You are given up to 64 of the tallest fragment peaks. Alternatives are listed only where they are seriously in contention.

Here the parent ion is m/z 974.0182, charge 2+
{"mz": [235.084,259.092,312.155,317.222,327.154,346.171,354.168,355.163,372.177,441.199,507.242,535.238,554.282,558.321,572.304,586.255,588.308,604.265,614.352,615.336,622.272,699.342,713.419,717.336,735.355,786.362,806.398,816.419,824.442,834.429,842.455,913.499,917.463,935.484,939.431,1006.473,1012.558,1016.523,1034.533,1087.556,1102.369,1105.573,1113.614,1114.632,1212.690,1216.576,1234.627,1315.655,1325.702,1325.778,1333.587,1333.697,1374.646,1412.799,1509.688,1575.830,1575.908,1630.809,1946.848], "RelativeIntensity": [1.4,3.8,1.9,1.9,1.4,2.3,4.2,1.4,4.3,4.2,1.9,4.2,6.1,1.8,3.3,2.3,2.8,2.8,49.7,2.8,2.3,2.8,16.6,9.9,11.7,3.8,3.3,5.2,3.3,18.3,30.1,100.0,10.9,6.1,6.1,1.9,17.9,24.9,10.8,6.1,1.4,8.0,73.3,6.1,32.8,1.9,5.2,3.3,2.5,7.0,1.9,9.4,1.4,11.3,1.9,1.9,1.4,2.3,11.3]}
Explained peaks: b2 at 259.092; y3 at 317.222; b3-18 at 354.168; internal-PAEG at 355.163; b3 at 372.177; a4 at 507.242; b4 at 535.238; b5-18 at 604.265; y6 at 614.352; b5 at 622.272; y7 at 713.419; b6-18 at 717.336; b6 at 735.355; b7-18 at 816.419; y8-18 at 824.442; b7 at 834.429; y8 at 842.455; y9 at 913.499; b8-18 at 917.463; b8 at 935.484; y10 at 1012.558; b9-18 at 1016.523; b9 at 1034.533; b10-18 at 1087.556; b10 at 1105.573; y11 at 1113.614; y12 at 1212.690; b11 at 1234.627; b12-18 at 1315.655; y13 at 1325.778; b12 at 1333.697; y14 at 1412.799; b15 at 1630.809
Best hit: EELYSLVTVAEVPAEGLK
Confidence: very high
Other candidates: none in contention
Modified residues: none
Elemental formula: C88H143N19O30
Calculated monoisotopic mass: 1946.0248 Da
Mass error: -1.5 ppm
Explained intensity: 86%
Cleavages seen: 12 of 17
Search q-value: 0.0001
Stretches of unproven order: P13-E15, G16-K18

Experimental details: The study asks how after-ripening, which reduces grain dormancy, changes phosphosignaling in barley embryos during water imbibition. Freshly harvested and after-ripened half-grains were imbibed for 0, 1, 3 and 10 h, and the phosphoproteomes of the dissected embryos were compared. The sample: organism: Hordeum vulgare; strain: Golden Promise; material: embryo; extract: phosphopeptide enrichment (HAMMOC, titania). Proteolytic enzyme: trypsin. Instrument = TripleTOF 5600.